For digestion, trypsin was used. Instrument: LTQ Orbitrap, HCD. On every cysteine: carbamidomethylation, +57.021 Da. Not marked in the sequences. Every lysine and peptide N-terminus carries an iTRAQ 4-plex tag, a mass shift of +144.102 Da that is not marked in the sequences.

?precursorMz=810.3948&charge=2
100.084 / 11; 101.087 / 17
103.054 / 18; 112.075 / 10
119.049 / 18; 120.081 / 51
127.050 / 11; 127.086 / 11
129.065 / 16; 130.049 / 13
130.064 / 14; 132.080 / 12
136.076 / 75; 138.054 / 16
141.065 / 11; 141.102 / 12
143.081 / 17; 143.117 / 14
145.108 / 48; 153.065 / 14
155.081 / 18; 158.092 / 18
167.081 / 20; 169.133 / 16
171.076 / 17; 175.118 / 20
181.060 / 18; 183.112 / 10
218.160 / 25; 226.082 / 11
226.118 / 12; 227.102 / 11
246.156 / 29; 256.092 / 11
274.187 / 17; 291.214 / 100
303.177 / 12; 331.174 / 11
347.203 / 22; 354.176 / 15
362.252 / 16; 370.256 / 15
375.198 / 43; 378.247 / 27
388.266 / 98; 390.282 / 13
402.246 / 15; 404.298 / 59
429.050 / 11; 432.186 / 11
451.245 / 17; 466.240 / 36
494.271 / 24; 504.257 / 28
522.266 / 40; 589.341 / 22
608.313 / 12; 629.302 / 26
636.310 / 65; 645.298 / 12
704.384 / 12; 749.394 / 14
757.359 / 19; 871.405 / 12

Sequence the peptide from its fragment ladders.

The precursor m/z of 810.3948 at charge 2+ translates to a neutral mass of 1618.775 Da.

y ions in order from the C-terminus, measured from water plus a proton (19.018):
y1 175.118: +156.100 = R
y2 303.177: +128.059 = Q
y3 466.240: +163.063 = Y
y4 629.302: +163.062 = Y
y5 757.359: +128.057 = Q
y6 871.405: +114.046 = N
Last y ion to whole peptide (MH+): 748.38 = a gap (residues unknown)

b series from the N-terminal end, starting value H+ (1.007):
b1 246.156: +245.149 = T with the terminal +144.10
b2 375.198: +129.042 = E
b3 522.266: +147.068 = F
b4 636.310: +114.044 = N
b5 749.394: +113.084 = L/I

Result: TEFNLNQYYQR, 1618.786 Da (calculated). The masses do not tell L from I, so that choice is not read from the ladders.

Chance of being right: 99%
Assigned peaks: 175.118 (y1); 303.177 (y2); 466.240 (y3); 629.302 (y4); 757.359 (y5); 871.405 (y6); 246.156 (b1); 375.198 (b2); 522.266 (b3); 636.310 (b4); 749.394 (b5); 158.092 (y1-NH3); 504.257 (b3-H2O); 218.160 (a1); 347.203 (a2); 494.271 (a3); 608.313 (a4); 120.081 (F immonium); 136.076 (Y immonium); 145.108 (tag ion)